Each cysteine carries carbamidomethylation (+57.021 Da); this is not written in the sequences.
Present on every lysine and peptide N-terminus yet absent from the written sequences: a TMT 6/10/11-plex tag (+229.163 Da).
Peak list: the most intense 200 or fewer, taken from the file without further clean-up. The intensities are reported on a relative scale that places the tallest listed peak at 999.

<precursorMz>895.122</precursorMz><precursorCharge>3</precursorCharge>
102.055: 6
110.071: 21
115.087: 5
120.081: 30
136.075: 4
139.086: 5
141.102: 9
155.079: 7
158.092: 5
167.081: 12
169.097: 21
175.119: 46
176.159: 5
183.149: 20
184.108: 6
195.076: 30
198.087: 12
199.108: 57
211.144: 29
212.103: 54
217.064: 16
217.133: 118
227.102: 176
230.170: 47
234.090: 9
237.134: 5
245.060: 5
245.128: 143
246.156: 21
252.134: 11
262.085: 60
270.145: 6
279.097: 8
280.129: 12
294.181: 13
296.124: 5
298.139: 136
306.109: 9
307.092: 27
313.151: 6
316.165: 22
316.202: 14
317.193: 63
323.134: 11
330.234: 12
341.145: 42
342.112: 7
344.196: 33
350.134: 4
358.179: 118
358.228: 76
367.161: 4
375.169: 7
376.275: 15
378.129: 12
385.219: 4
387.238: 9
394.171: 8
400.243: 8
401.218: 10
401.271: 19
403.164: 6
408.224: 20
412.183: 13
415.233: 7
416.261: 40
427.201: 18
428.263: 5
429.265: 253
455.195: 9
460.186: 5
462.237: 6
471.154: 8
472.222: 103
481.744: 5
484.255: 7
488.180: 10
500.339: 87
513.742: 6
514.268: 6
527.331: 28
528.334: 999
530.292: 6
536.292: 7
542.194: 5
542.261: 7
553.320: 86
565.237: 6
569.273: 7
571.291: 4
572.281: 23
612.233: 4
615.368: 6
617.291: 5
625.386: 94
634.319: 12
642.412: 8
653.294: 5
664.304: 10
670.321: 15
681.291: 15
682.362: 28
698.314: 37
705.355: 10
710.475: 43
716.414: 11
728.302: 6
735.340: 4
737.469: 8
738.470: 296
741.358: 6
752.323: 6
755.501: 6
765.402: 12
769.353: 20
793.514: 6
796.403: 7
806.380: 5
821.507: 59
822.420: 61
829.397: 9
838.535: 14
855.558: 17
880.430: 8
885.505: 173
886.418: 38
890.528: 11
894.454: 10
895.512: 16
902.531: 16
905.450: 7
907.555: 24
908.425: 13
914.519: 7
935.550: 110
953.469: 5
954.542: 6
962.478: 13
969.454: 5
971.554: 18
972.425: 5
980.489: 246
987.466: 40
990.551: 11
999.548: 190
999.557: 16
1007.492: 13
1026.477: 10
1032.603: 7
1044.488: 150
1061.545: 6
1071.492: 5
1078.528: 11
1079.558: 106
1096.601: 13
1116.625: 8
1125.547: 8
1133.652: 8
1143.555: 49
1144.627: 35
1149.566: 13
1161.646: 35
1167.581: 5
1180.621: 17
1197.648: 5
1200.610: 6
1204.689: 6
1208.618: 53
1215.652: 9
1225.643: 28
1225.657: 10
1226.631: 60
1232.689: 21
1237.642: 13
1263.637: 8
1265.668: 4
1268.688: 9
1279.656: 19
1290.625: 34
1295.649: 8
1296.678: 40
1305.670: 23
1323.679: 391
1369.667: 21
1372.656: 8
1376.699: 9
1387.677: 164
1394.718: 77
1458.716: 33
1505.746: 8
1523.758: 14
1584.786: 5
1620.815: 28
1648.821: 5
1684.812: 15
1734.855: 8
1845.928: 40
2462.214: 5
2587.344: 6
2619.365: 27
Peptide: QAVPLM[Oxidation]NPEAPFVGTGM[Oxidation]EHVAAR
Match confidence: firm
Mods: oxidation on M6 and oxidation on M17
Molecular formula: C114[13C]4H188N31[15N]O35S2
Explained intensity: 84%
Cleavages seen: 22 of 22
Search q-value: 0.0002
Precursor neutral mass: 2682.344 Da
Residues whose order the peaks leave open: none
What each peak is:
mz,ion
102.06,Imm-E
110.07,Imm-H
120.08,Imm-F
141.10,int AP-CO
158.09,y1-NH3
169.10,int AP
175.12,y1
183.15,int PL-CO
184.11,int NP-CO
199.11,int PE-CO
211.14,int PL
212.10,int NP
217.13,int PF-CO
227.10,int PE
230.17,cleaved tag
234.09,int M[Oxidation]N-CO
237.13,int HV
245.13,int PF
246.16,y2
262.09,int M[Oxidation]N
280.13,int PEA-H2O
298.14,int PEA
316.17,int APF
317.19,y3
323.13,int NPE-H2O
330.23,a1
341.15,int NPE
344.20,int PFV
358.18,int PLM[Oxidation]
358.23,b1
375.17,int LM[Oxidation]N
401.22,int PFVG
401.27,a2
412.18,int NPEA
415.23,int APFV
416.26,y4
429.27,b2
472.22,int PLM[Oxidation]N
488.18,int M[Oxidation]NPE
500.34,a3
513.74,y10-H2O(2+)
528.33,b3
536.29,y5-NH3
542.26,int PEAPF
553.32,y5
569.27,int PLM[Oxidation]NP
572.28,y11(2+)
625.39,b4
682.36,y6
698.31,int PLM[Oxidation]NPE
710.48,a5
738.47,b5
765.40,y7-CH4SO
821.51,b6-CH4SO
822.42,y8-CH4SO
829.40,y7
885.51,b6
886.42,y8
935.55,b7-CH4SO
969.45,y9-H2O
971.55,a7
980.49,y10-CH4SO
987.47,y9
999.55,b7
1026.48,y10-H2O
1032.60,b8-CH4SO
1044.49,y10
1079.56,y11-CH4SO
1096.60,b8
1125.55,y11-H2O
1143.56,y11
1161.65,b9-CH4SO
1197.65,a9
1208.62,b9-NH3
1225.64,b9
1226.63,y12-CH4SO
1232.69,b10-CH4SO
1268.69,a10
1279.66,b10-NH3
1290.63,y12
1296.68,b10
1323.68,y13-CH4SO
1369.67,y13-H2O
1376.70,b11-NH3
1387.68,y13
1394.72,y14-CH4SO
1458.72,y14
1523.76,y15-CH4SO
1620.82,y16-CH4SO
1684.81,y16
1734.86,y17-CH4SO

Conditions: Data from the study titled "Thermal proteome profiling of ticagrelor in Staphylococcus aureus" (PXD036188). The sample is from Staphylococcus aureus. Sample details: tmt mix: ticagrelor doses and temperatures (2D thermal proteome profiling). Proteins were subjected to digestion with trypsin. The mass spectrometer used for acquisition was Q Exactive.